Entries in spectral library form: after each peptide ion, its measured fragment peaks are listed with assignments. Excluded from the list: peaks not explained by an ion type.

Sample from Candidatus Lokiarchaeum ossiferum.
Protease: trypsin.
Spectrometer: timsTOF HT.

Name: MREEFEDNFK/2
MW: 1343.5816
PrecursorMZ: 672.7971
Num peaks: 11
408.224 33 y3+
517.688 46 b8-NH3++
526.216 61 b8++
590.746 75 b9-H2O++
591.229 74 b9-NH3++
607.278 62 y9++
822.344 43 b6+
937.368 100 b7+
1051.409 36 b8+
1057.454 71 y8+
1198.505 31 b9+
Match probability: 99%

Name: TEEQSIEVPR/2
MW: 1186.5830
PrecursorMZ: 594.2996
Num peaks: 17
272.167 22 y2+
360.140 21 b3+
371.244 16 y3+
470.740 8 y8-NH3++
479.249 12 y8++
488.203 14 b4+
500.283 53 y4+
557.218 18 b5-H2O+
613.366 32 y5+
670.304 26 b6-H2O+
682.400 9 y6-H2O+
688.314 9 b6+
700.402 94 y6+
828.451 79 y7+
916.426 9 b8+
957.503 100 y8+
1086.550 10 y9+
Match probability: 99%

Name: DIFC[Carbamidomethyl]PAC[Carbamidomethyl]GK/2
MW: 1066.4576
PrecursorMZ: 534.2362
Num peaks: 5
201.123 7 a2+
364.166 10 y3+
532.258 100 y5+
692.286 29 y6+
839.356 50 y7+
Match probability: 98%